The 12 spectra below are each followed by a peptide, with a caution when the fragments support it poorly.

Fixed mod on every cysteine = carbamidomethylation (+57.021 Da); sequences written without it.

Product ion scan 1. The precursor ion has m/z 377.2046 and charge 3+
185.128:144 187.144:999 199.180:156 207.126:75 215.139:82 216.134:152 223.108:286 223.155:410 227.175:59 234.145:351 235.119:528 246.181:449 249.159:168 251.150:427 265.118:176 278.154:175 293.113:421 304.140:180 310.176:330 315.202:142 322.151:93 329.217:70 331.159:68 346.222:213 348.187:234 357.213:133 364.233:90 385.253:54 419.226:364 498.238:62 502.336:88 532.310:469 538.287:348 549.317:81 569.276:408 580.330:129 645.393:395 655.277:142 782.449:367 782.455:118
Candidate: YSPHLLANSK
Estimated confidence: 0.99
Chemical formula: C51H80N14O15
Calculated monoisotopic mass: 1128.5928 Da
Matched intensity: 32%
Bond coverage: 6 of 9
From protein: Adenosine deaminase (ADA, P00813)
Protein positions: 102-111
Neutral mass: 1128.592 Da
Fragment matches:
y5: 532.310
y6: 645.393
y7: 782.449
y4: 419.226
y2: 234.145
a2: 223.108
y3: 348.187
int SPH-H2O: 304.140
y2-H2O: 216.134
int SPH: 322.151
int HLL: 364.233
y3-NH3: 331.159

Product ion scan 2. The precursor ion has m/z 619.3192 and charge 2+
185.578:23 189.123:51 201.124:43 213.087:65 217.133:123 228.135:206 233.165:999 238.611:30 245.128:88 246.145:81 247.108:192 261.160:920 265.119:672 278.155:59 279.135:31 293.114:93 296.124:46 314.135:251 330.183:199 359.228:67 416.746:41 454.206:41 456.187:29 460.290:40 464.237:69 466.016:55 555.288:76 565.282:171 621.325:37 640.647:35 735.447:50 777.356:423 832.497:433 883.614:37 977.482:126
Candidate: FLSLPDTWMK
Estimated confidence: 0.99
Chemical formula: C59H88N12O15S
Calculated monoisotopic mass: 1236.6213 Da
Matched intensity: 57%
Bond coverage: 5 of 9
From protein: Cell division cycle protein 23 homolog (CDC23, Q9UJX2)
Protein positions: 221-230
Neutral mass: 1236.624 Da
Fragment matches:
a2: 233.165
b2: 261.160
y6: 777.356
int PDT: 314.135
b3-H2O: 330.183
y4: 565.282
y8: 977.482
y3: 464.237
int PD: 213.087
y2: 278.155
int PDT-H2O: 296.124
int LS: 201.124

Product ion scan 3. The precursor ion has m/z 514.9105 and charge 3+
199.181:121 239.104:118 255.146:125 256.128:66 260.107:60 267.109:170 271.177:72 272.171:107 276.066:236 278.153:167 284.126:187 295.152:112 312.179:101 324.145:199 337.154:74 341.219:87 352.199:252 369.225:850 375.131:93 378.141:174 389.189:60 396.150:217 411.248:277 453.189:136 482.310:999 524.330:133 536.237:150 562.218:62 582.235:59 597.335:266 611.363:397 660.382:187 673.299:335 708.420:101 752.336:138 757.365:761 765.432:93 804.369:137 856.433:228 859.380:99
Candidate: WHVFECLDSPPR
Estimated confidence: 0.90
Chemical formula: C70H99N19O19S
Calculated monoisotopic mass: 1541.7085 Da
Matched intensity: 19%
Bond coverage: 3 of 11
From protein: DNA cross-link repair 1A protein (DCLRE1A, Q6PJP8)
Protein positions: 139-150
Neutral mass: 1541.710 Da
Fragment matches:
y3: 369.225
y3-NH3: 352.199
b2: 324.145
y2-NH3: 255.146
y2: 272.171

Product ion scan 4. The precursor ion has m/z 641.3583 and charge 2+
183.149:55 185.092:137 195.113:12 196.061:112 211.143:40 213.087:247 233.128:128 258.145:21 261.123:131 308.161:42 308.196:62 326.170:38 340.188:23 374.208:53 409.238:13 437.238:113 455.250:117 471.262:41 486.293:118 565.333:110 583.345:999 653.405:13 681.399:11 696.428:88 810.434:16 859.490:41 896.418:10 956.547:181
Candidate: DPIPYLPPLEK
Estimated confidence: 0.99
Chemical formula: C62H96N12O17
Calculated monoisotopic mass: 1280.7016 Da
Matched intensity: 91%
Bond coverage: 6 of 10
From protein: U1 small nuclear ribonucleoprotein 70 kDa (SNRNP70, P08621)
Protein positions: 17-27
Neutral mass: 1280.702 Da
Fragment matches:
y5: 583.345
b2: 213.087
y8: 956.547
a2: 185.092
int PY: 261.123
int PY-CO: 233.128
y4: 486.293
int PPLE: 437.238
y5-H2O: 565.333
y6: 696.428
int PIP: 308.196
int PI-CO: 183.149
int IPY: 374.208
b3-H2O: 308.161
y7: 859.490
int PIPY: 471.262
int PI: 211.143
b3: 326.170
int PLE: 340.188
y2-H2O: 258.145
int PP: 195.113
int PIPYLP: 681.399

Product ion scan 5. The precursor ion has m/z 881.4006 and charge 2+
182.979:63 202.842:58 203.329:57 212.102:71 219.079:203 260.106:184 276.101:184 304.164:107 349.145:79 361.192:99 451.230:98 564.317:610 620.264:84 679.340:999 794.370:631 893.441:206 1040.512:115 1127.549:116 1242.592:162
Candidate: FDIEM[Oxidation]SMRGDIFER
Estimated confidence: 0.45
Close rivals: FDIEMSM[Oxidation]RGDIFER [0.40]
From protein: Neurolysin, mitochondrial (NLN, Q9BYT8)
Protein positions: 132-145
Neutral mass: 1760.787 Da
Fragment matches for the first candidate:
y5: 679.340
y4: 564.317
int SM: 219.079
y2: 304.164
y3: 451.230

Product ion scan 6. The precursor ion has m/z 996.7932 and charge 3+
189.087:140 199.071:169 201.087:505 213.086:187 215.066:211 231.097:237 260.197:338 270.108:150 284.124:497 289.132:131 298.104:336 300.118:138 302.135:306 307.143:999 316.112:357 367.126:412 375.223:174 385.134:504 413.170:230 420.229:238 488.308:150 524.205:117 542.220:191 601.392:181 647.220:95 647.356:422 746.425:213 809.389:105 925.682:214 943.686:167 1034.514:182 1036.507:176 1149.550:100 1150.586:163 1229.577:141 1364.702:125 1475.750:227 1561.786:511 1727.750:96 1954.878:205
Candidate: [Acetyl]-GDTSEDASIHRLEGTDLDCQVGGLICK
Estimated confidence: 0.90
Chemical formula: C121H198N36O48S2
Calculated monoisotopic mass: 2987.3601 Da
Matched intensity: 40%
Bond coverage: 9 of 26
From protein: Pre-mRNA-splicing factor ATP-dependent RNA helicase PRP16 (DHX38, Q92620)
Protein positions: 2-28
Neutral mass: 2987.358 Da
Fragment matches:
y2: 307.143
b4-H2O: 385.134
y6: 647.356
b3: 316.112
b3-H2O: 298.104
y3: 420.229
y7: 746.425
b2: 215.066
b18: 1954.878
y9: 1034.514
y2-H2O: 289.132
y10: 1149.550
b6: 647.220

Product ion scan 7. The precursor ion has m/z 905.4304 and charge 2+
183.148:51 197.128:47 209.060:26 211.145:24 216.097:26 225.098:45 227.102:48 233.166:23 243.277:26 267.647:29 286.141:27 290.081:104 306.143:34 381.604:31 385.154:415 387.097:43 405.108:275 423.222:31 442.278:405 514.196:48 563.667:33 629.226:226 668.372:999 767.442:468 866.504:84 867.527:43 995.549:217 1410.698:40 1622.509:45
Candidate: [Gln->pyro-Glu]-QLCEDWEVVPEPVAR
Estimated confidence: 0.99
Chemical formula: C80H120N20O26S
Calculated monoisotopic mass: 1808.8403 Da
Matched intensity: 87%
Bond coverage: 8 of 14
From protein: Deoxycytidine kinase (DCK, P27707)
Protein positions: 43-57
Neutral mass: 1808.846 Da
Fragment matches:
y6: 668.372
y7: 767.442
b3: 385.154
y4: 442.278
int CED: 405.108
b5: 629.226
y9: 995.549
int CE: 290.081
y8: 866.504
int PE: 227.102
b4: 514.196
a2: 197.128
int CED-H2O: 387.097
int VPEP: 423.222

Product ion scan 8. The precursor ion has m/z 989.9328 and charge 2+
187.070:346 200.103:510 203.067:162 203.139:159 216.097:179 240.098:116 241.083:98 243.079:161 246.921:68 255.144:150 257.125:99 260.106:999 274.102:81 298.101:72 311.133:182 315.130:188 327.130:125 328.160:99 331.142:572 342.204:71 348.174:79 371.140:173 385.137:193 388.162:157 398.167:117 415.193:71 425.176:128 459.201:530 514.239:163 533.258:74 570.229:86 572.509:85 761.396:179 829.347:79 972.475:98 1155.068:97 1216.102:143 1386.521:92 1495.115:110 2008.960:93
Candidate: MQAQMQQSQAQGEQSDAL
Estimated confidence: 0.90
Chemical formula: C77H127N25O32S2
Calculated monoisotopic mass: 1977.8520 Da
Matched intensity: 44%
Bond coverage: 5 of 17
From protein: Septin-1 (SEPTIN1, Q8WYJ6)
Protein positions: 355-372
Neutral mass: 1977.851 Da
Fragment matches:
b2: 260.106
b3: 331.142
b4: 459.201
int QGE: 315.130
b2-NH3: 243.079
y2: 203.139
int QMQ: 388.162
int AQG: 257.125
int QAQ: 328.160
int SDA: 274.102
y5: 533.258
int QSQA: 415.193

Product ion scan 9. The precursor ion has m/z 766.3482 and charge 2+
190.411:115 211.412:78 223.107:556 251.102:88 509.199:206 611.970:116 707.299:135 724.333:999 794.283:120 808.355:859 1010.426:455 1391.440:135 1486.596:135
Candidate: VCRGHNFCAEGPK
Estimated confidence: 0.60
Neutral mass: 1530.682 Da
Fragment matches:
b6: 724.333
y7: 808.355
b6-NH3: 707.299

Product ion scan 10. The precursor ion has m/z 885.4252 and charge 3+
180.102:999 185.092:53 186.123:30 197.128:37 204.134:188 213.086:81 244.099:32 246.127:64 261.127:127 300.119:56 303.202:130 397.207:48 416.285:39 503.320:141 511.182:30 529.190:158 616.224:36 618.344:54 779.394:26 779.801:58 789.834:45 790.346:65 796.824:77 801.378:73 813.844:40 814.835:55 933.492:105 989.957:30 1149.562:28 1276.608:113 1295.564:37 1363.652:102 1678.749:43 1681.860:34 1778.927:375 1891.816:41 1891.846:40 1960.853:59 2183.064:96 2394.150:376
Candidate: IM[Oxidation]PDSNDSPPAEREPGEVVDSLVGK
Estimated confidence: 0.90
Chemical formula: C111H180N30O43S
Calculated monoisotopic mass: 2653.2541 Da
Matched intensity: 45%
Bond coverage: 9 of 24
From protein: Spindlin-1 (SPIN1, Q9Y657)
Protein positions: 192-216
Neutral mass: 2653.254 Da
Fragment matches:
y23: 2394.150
y17: 1778.927
y2: 204.134
int PDSND: 529.190
y5: 503.320
y3: 303.202
b2: 261.127
y18²⁺: 933.492
int PDS: 300.119
y6: 618.344
y4: 416.285
b2-CH4SO: 197.128
int PDSNDS: 616.224
y16: 1681.860
y2-H2O: 186.123

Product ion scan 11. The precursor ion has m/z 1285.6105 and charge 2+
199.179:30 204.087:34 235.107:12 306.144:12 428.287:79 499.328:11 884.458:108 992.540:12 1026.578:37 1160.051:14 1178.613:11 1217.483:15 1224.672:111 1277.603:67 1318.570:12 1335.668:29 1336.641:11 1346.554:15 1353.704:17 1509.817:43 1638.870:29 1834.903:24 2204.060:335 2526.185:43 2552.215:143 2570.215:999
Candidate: GPPDFSSDEEREPTPVLGSGAAAAGR
Estimated confidence: 0.90
Chemical formula: C108H168N32O41
Calculated monoisotopic mass: 2569.2045 Da
Matched intensity: 76%
Bond coverage: 8 of 25
From protein: Lamina-associated polypeptide 2, isoform alpha (TMPO, P42166)
Protein positions: 61-86
Neutral mass: 2569.206 Da
Fragment matches:
prec: 2570.215
y22: 2204.060
y14: 1224.672
y18²⁺: 884.458
y16: 1509.817
y12: 1026.578
y17: 1638.870
y15: 1353.704
b12: 1346.554
y23²⁺: 1160.051

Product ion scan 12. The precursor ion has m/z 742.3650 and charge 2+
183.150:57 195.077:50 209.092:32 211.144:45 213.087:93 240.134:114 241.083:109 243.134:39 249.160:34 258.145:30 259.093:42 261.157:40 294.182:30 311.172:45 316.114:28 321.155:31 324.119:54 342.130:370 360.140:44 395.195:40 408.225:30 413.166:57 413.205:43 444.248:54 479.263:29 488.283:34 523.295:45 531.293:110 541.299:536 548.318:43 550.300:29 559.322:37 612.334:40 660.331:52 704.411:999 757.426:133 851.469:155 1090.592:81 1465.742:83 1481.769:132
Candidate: EPIEEEPTGAGLNK
Estimated confidence: 0.60
Neutral mass: 1482.715 Da
Fragment matches:
y8: 757.426
y2: 261.157
y6: 559.322
b2-H2O: 209.092

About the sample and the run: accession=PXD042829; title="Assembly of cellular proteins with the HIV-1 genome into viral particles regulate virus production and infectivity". Organism: Homo sapiens. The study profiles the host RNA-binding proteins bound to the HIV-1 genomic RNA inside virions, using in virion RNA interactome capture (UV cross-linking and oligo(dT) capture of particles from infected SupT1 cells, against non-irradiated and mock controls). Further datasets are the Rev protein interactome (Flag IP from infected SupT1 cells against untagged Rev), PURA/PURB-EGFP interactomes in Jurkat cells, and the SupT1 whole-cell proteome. The sample was digested using trypsin. The spectra were recorded on Q Exactive. Charge deconvolution was applied to those fragments whose charge was readable.